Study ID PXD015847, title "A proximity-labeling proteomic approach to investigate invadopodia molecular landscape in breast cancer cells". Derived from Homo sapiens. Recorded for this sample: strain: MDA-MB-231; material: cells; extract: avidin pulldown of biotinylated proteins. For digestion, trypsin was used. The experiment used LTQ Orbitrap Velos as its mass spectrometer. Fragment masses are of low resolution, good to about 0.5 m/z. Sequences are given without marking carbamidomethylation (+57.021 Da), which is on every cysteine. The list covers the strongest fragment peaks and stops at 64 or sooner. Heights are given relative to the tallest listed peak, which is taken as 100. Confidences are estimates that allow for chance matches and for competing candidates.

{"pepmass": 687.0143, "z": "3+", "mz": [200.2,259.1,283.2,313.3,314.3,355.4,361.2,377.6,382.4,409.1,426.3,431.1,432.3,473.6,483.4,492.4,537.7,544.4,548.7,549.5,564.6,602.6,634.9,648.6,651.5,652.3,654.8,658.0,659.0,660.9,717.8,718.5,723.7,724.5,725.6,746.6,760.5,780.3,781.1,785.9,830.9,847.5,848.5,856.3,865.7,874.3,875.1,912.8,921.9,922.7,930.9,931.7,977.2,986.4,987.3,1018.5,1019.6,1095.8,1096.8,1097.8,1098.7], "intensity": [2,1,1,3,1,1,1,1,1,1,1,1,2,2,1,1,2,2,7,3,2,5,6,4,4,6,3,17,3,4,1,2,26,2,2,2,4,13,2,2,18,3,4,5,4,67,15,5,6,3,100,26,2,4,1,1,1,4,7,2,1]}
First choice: no peptide assigned
Observed mass: 2058.021 Da